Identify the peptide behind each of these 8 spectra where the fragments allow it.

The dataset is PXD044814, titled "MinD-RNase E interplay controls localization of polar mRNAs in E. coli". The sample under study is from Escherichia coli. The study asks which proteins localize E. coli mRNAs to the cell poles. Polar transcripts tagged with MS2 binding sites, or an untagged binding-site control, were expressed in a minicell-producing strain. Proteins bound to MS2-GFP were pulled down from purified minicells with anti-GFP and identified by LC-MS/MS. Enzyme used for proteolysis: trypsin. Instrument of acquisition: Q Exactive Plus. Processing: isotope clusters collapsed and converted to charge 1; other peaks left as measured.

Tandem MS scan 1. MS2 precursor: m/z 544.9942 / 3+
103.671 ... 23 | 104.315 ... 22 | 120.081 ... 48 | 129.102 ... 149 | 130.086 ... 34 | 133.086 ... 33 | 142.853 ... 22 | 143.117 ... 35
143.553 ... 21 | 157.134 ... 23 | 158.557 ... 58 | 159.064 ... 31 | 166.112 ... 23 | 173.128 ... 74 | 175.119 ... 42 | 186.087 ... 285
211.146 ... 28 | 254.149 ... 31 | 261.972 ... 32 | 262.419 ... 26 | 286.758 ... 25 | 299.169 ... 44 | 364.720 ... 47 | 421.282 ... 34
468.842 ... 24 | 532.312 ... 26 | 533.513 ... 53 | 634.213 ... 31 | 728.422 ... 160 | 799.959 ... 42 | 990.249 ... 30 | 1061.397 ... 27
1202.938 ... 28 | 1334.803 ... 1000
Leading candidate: ANLPPLLSVPVGEKAK
Confidence: probable, 90%
Competing matches: none found
Precursor mass error: -0.2 ppm | Bond coverage: 4 of 15 | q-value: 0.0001
Peak identities:
m/z 129.102: y1-18
m/z 130.086: y1-17
m/z 186.087: b2
m/z 211.146: internal-LP
m/z 254.149: internal-PVG
m/z 299.169: b3
m/z 364.720: y7^2+
m/z 421.282: internal-LPPL
m/z 532.312: y5
m/z 728.422: y7
m/z 1334.803: y13

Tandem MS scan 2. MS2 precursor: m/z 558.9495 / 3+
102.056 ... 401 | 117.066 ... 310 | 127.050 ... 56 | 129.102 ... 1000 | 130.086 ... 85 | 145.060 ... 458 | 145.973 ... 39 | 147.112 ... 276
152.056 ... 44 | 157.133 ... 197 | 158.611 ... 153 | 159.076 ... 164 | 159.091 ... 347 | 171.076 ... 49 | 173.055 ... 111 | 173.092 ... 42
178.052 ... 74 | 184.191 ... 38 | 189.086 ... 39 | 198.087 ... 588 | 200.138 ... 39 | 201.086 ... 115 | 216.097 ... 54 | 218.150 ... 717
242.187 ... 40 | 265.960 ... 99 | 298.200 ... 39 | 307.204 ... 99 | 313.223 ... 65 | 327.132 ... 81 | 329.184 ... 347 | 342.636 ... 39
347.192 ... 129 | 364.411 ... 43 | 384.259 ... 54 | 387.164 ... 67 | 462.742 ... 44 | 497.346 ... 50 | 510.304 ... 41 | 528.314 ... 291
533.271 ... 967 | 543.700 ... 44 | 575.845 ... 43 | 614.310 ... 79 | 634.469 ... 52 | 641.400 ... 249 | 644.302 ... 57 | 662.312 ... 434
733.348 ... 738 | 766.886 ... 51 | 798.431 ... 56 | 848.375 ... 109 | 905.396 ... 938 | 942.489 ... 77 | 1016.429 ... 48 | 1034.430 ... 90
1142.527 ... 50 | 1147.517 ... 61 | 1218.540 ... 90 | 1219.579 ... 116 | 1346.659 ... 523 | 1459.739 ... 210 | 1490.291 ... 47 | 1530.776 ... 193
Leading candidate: GSALKALEGDAEWEAK
Confidence: secure, 99%
Competing matches: none found
Precursor mass error: +0.4 ppm | Bond coverage: 13 of 15 | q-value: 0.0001
Peak identities:
m/z 102.056: imm(E)
m/z 117.066: a2
m/z 127.050: b2-18
m/z 129.102: y1-18
m/z 130.086: y1-17
m/z 145.060: b2
m/z 147.112: y1
m/z 159.076: internal-SA
m/z 159.091: imm(W)
m/z 173.055: internal-GD
m/z 173.092: internal-AE-28
m/z 198.087: b3-18
m/z 200.138: y2-18
m/z 201.086: internal-AE
m/z 216.097: b3
m/z 218.150: y2
m/z 242.187: internal-LK
m/z 313.223: internal-ALK
m/z 329.184: b4
m/z 347.192: y3
m/z 384.259: internal-ALKA
m/z 387.164: internal-AEW
m/z 462.742: b10-18^2+
m/z 510.304: b6-18
m/z 528.314: b6
m/z 533.271: y4
m/z 641.400: b7
m/z 644.302: y5-18
m/z 662.312: y5
m/z 733.348: y6
m/z 848.375: y7
m/z 905.396: y8
m/z 942.489: b10
m/z 1016.429: y9-18
m/z 1034.430: y9
m/z 1147.517: y10
m/z 1346.659: y12
m/z 1459.739: y13
m/z 1530.776: y14

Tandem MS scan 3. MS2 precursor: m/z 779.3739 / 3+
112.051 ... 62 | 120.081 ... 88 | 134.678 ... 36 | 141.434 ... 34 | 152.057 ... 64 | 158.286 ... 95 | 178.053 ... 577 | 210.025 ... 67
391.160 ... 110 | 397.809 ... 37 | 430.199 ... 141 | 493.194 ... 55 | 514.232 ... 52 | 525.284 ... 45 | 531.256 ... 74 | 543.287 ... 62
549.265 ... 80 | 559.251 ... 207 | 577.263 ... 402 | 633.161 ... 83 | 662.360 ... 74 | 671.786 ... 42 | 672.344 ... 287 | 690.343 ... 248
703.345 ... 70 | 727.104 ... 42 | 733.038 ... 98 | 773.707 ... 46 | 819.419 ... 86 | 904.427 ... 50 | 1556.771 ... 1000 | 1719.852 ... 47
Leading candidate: AASEAVKDAALSC(+57.02)DQFFVNHR
Confidence: uncertain, 60%
Competing matches: another sequence or form (uncertain, 40%)
Peak identities:
m/z 120.081: imm(F)
m/z 430.199: b5
m/z 525.284: y4
m/z 773.707: precursor-17^3+
m/z 819.419: y6
m/z 904.427: y15^2+

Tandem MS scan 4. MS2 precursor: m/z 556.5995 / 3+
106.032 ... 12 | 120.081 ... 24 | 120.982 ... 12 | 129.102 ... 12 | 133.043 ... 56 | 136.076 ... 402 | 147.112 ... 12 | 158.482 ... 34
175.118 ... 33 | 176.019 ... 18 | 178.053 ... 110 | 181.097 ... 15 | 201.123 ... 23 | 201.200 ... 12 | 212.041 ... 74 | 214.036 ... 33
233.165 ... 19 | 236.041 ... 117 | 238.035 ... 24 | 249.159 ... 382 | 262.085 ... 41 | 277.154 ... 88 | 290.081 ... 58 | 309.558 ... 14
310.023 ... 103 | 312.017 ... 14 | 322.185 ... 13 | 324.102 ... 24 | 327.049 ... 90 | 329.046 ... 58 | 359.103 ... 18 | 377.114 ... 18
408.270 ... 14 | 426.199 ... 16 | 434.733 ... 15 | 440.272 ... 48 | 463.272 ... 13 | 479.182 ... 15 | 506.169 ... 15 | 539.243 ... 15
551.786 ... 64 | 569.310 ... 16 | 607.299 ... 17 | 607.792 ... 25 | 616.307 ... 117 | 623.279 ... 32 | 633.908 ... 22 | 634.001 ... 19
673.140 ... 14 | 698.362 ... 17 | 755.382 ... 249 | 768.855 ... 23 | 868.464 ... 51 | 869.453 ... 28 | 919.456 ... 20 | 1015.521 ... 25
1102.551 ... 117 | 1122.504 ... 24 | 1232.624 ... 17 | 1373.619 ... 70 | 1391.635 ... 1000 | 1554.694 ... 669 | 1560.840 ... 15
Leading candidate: IYC(+57.02)ESFLGEEHRK
Confidence: secure, 99%
Competing matches: none found
Precursor mass error: -0.4 ppm | Bond coverage: 11 of 12 | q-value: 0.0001
Peak identities:
m/z 120.081: imm(F)
m/z 129.102: y1-18
m/z 133.043: imm(C(cam))
m/z 136.076: imm(Y)
m/z 147.112: y1
m/z 249.159: a2
m/z 262.085: internal-C(+57.02)E-28
m/z 277.154: b2
m/z 290.081: internal-C(+57.02)E
m/z 324.102: internal-YC(+57.02)
m/z 359.103: internal-C(+57.02)ES-18
m/z 377.114: internal-C(+57.02)ES
m/z 434.733: y7^2+
m/z 440.272: y3
m/z 551.786: y9^2+
m/z 569.310: y4
m/z 607.299: y10-18^2+
m/z 607.792: y10-17^2+
m/z 616.307: y10^2+
m/z 698.362: y5
m/z 755.382: y6
m/z 768.855: y12-18^2+
m/z 868.464: y7
m/z 1015.521: y8
m/z 1102.551: y9
m/z 1373.619: y11-18
m/z 1391.635: y11
m/z 1554.694: y12

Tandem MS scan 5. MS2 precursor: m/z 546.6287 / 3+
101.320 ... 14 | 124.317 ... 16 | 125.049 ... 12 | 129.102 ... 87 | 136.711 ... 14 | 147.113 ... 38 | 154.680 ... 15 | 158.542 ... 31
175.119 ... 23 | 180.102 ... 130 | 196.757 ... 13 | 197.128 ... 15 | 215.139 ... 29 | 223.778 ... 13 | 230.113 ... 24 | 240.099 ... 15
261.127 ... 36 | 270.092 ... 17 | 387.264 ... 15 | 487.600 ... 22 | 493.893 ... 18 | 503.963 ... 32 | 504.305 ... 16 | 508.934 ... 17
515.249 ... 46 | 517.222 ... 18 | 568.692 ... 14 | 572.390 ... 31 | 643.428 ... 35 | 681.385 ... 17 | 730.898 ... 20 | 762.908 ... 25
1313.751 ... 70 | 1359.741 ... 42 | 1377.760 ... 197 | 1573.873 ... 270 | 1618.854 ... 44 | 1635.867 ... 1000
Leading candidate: LM(+15.99)ATM(+15.99)KEASAGKLVR
Confidence: probable, 90%
Competing matches: none found
Precursor mass error: +0.1 ppm | Bond coverage: 5 of 14 | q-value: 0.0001
Peak identities:
m/z 175.119: y1
m/z 197.128: b2-64
m/z 261.127: b2
m/z 508.934: y14^3+
m/z 572.390: y5
m/z 643.428: y6
m/z 730.898: y14-64^2+
m/z 762.908: y14^2+
m/z 1313.751: y13-64
m/z 1359.741: y13-18
m/z 1377.760: y13

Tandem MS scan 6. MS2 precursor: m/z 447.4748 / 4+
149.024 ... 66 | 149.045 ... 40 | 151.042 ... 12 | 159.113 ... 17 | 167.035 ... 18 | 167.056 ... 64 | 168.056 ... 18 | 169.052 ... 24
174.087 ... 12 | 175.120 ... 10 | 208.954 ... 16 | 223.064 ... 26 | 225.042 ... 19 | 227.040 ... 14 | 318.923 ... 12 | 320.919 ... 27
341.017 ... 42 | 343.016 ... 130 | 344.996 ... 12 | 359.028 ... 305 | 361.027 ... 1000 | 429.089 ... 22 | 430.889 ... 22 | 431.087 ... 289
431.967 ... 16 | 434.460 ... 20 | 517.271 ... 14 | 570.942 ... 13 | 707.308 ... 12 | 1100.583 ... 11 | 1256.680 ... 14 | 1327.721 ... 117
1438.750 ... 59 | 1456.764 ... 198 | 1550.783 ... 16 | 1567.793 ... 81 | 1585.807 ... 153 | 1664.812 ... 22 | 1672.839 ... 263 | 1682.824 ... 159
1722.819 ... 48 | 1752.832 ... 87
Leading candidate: NSEEARTDRPSQQLR
Confidence: secure, 99%
Competing matches: none found
Precursor mass error: -0.9 ppm | Bond coverage: 7 of 14 | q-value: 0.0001
Peak identities:
m/z 174.087: a2
m/z 175.120: y1
m/z 1100.583: y9
m/z 1256.680: y10
m/z 1327.721: y11
m/z 1438.750: y12-18
m/z 1456.764: y12
m/z 1567.793: y13-18
m/z 1585.807: y13
m/z 1672.839: y14

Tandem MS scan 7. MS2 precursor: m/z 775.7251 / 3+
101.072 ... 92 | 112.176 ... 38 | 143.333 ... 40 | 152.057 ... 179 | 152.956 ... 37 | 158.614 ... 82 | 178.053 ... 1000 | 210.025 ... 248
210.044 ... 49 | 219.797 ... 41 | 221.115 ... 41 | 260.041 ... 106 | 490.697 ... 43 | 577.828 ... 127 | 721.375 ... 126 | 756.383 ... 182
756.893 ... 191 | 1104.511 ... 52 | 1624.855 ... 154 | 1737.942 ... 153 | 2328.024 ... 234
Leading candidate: GAQNGC(+57.02)IIAGDNPDAALALEKAR
Confidence: uncertain, 60%
Competing matches: another sequence or form (uncertain, 40%)
Peak identities:
m/z 101.072: a2
m/z 577.828: y11^2+
m/z 756.383: y15^2+
m/z 1624.855: y16
m/z 1737.942: y17

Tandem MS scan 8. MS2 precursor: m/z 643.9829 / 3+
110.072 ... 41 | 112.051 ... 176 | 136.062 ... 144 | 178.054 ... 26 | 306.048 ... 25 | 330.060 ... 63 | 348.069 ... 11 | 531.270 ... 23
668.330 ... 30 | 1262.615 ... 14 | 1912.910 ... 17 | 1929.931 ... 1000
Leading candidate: (-17.03)-QRLSPSLGESSHHVC(+57.02)PR
Confidence: uncertain, 60%
Competing matches: another sequence or form (uncertain, 40%)
Peak identities:
m/z 110.072: imm(H)
m/z 531.270: y4
m/z 668.330: y5
m/z 1262.615: b12
m/z 1929.931: precursor